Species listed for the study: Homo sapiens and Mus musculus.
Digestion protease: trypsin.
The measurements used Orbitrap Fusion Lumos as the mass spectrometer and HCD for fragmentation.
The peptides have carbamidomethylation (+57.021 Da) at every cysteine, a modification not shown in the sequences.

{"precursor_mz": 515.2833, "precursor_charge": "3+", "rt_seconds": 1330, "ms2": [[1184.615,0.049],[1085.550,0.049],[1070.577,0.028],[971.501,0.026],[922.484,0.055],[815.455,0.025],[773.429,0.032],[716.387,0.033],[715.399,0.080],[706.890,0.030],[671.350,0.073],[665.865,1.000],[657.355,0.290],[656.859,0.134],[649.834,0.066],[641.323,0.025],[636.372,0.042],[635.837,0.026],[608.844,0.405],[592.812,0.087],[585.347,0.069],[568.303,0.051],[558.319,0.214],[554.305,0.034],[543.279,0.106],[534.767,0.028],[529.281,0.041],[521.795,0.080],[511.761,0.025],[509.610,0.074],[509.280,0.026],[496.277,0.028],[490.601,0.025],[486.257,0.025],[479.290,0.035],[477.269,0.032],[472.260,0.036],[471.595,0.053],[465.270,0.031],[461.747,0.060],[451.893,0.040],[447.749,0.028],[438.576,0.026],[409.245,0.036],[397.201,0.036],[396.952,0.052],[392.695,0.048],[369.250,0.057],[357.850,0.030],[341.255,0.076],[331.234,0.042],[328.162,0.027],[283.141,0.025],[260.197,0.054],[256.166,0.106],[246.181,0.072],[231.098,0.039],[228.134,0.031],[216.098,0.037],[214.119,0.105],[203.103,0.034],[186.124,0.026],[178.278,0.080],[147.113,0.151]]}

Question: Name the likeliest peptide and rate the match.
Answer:
1. GGVNTSVRHGGIYVK	0.99

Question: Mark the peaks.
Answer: 665.87 (y12(2+)), 608.84 (y11(2+)), 657.36 (y12-NH3(2+)), 558.32 (y10(2+)), 147.11 (y1), 656.86 (y12-H2O(2+)), 214.12 (b3), 715.40 (y13(2+)), 509.61 (prec-NH3(3+)), 246.18 (y2), 649.83 (b13(2+)), 568.30 (b12(2+)), 636.37 (y6), 216.10 (internal NT), 409.25 (y3), 773.43 (y7), 477.27 (y13(3+)), 228.13 (internal GGI), 465.27 (y8(2+)), 706.89 (y13-NH3(2+)), 496.28 (y14(3+)), 328.16 (b4), 509.28 (prec-H2O(3+)), 186.12 (a3), 641.32 (b13-NH3(2+)), 511.76 (b11(2+))